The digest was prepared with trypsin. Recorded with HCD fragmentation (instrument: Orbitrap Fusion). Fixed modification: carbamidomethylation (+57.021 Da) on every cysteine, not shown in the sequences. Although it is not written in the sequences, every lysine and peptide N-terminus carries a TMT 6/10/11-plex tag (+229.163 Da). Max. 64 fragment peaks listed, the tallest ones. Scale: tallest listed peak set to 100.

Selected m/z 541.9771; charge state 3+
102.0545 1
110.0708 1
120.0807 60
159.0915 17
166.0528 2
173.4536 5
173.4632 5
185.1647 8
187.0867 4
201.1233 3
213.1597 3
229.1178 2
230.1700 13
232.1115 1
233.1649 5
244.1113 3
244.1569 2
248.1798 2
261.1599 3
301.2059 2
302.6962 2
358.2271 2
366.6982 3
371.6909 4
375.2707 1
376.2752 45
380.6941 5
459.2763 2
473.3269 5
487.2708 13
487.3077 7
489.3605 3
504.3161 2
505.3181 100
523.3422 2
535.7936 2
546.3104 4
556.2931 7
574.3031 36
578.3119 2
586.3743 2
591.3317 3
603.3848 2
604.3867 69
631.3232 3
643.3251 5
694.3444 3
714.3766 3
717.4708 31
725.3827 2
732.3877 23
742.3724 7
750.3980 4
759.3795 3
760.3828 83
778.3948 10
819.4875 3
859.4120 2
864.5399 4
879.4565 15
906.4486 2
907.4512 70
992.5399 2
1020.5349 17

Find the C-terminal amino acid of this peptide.
That is lysine (K).

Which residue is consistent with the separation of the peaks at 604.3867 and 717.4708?
The separation is 113.0841, consistent with leucine or isoleucine (L/I) at residue mass 113.0841.

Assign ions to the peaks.
376.2752 -> y1+ +K, 505.3181 -> y2+ +E, 604.3867 -> y3+ +V, 302.6962 -> y3++, 717.4708 -> y4+ +L, 864.5399 -> y5+ +F, 301.2059 -> b1+ +A, 358.2271 -> b2+ +G, 487.2708 -> b3+ +E, 574.3031 -> b4+ +S, 760.3828 -> b5+ +W, 907.4512 -> b6+ +F, 1020.5349 -> b7+ +L, 487.3077 -> y2-H2O+, 244.1569 -> y2-H2O++, 586.3743 -> y3-H2O+, 556.2931 -> b4-H2O+, 742.3724 -> b5-H2O+, 459.2763 -> a3+, 546.3104 -> a4+, 732.3877 -> a5+, 879.4565 -> a6+, 992.5399 -> a7+, 185.1647 -> internal LV-CO, 201.1233 -> internal VE-CO, 213.1597 -> internal LV, 229.1178 -> internal VE, 233.1649 -> internal FL-CO, 261.1599 -> internal FL, 102.0545 -> Imm-E, 120.0807 -> Imm-F, 159.0915 -> Imm-W, 230.1700 -> whole tag

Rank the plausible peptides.
AGESWFLVEK
Match probability: 0.99
Alternatives: none close

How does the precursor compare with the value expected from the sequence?
The calculated m/z comes out at 541.9764, for an error of +1.3 ppm.